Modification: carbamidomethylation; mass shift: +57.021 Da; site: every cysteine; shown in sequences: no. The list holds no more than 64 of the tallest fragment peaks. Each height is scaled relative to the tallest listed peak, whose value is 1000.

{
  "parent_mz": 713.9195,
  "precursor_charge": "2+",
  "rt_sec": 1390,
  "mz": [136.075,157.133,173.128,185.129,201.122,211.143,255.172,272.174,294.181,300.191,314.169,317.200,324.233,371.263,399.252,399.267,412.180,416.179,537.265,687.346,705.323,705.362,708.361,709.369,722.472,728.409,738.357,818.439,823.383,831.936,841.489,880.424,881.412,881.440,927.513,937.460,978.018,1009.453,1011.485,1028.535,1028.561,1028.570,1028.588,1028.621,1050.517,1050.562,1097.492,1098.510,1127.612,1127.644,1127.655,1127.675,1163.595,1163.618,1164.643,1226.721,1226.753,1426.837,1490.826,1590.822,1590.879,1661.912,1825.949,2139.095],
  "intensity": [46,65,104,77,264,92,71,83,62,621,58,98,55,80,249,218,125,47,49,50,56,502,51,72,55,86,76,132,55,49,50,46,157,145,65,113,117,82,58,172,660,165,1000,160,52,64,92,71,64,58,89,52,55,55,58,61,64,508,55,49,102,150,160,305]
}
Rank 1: TVVVPLLPAQDFK (confident)
Mods: none | Chemical formula: C68H111N15O18 | Calculated mass: 1425.8232 Da | Matched intensity: 35% | Backbone bonds with an ion: 7 of 12 | Measured neutral mass: 1425.824 Da | Order not shown by the fragments: T1-V2, P5-L6, P8-A9, Q10-D11, F12-K13
Ion assignments:
* 300.191 = b3
* 1426.837 = precursor
* 705.362 = y6
* 201.122 = b2
* 399.267 = b4
* 1028.570 = y9
* 818.439 = y7
* 412.180 = int. PAQD
* 173.128 = a2
* 371.263 = a4
* 294.181 = y2
* 1226.721 = y11
* 1127.644 = y10
* 722.472 = b7
* 687.346 = y6-H2O
* 537.265 = y4

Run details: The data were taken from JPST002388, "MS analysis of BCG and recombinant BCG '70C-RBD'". The study checks expression of a recombinant fusion protein (MPB70 C-terminal region with the SARS-CoV-2 spike receptor-binding domain) in Mycobacterium bovis BCG. Culture filtrate and cell lysate of parental BCG and recombinant BCG 70C-RBD were separated by SDS-PAGE, and bands near 40 and 60 kDa were analysed by LC-MS/MS. Sample details: organism: Mycobacterium bovis BCG; medium: Sauton medium; extract: SDS-PAGE gel band, in-gel trypsin digest. Protease for the digest: trypsin. The instrument in this experiment was TripleTOF 5600.